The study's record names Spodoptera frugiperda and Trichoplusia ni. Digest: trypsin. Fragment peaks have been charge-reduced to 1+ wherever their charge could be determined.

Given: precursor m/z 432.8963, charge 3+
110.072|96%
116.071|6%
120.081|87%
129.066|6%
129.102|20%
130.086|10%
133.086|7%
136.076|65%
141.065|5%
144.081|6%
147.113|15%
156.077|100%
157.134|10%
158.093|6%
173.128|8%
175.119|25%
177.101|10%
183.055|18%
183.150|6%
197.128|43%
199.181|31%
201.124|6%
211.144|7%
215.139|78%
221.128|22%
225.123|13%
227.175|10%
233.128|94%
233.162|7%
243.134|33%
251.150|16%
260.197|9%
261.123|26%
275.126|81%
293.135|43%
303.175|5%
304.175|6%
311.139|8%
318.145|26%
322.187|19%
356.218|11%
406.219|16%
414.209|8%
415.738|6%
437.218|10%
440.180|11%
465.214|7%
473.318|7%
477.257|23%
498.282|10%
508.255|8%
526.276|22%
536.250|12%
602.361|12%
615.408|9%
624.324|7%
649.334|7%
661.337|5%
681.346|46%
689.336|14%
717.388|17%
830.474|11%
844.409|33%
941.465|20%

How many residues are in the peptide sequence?
Residue count: 11.

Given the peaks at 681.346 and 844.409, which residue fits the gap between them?
Gap of 163.063 observed, consistent with residue mass 163.063 for tyrosine (Y).

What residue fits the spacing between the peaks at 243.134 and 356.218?
Taking the difference yields 113.084, in agreement with leucine or isoleucine (L/I), residue mass 113.084.

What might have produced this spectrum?
ELLPYGFAIHH
Match confidence: 99%

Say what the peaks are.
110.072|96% imm(H)
116.071|6% ?
120.081|87% imm(F)
129.066|6% ?
129.102|20% ?
130.086|10% ?
133.086|7% ?
136.076|65% imm(Y)
141.065|5% ?
144.081|6% ?
147.113|15% ?
156.077|100% y1
157.134|10% ?
158.093|6% ?
173.128|8% ?
175.119|25% ?
177.101|10% ?
183.055|18% ?
183.150|6% int LP-28
197.128|43% ?
199.181|31% int LL-28
201.124|6% ?
211.144|7% int LP
215.139|78% a2
221.128|22% ?
225.123|13% b2-18
227.175|10% int LL
233.128|94% int PY-28
233.162|7% ?
243.134|33% b2
251.150|16% int IH
260.197|9% ?
261.123|26% int PY
275.126|81% y2-18
293.135|43% y2
303.175|5% ?
304.175|6% ?
311.139|8% ?
318.145|26% int PYG
322.187|19% int AIH
356.218|11% b3
406.219|16% y3
414.209|8% ?
415.738|6% ?
437.218|10% ?
440.180|11% ?
465.214|7% int PYGF
473.318|7% ?
477.257|23% y4
498.282|10% ?
508.255|8% ?
526.276|22% ?
536.250|12% int PYGFA
602.361|12% ?
615.408|9% ?
624.324|7% y5
649.334|7% int PYGFAI
661.337|5% ?
681.346|46% y6
689.336|14% ?
717.388|17% ?
830.474|11% ?
844.409|33% y7
941.465|20% y8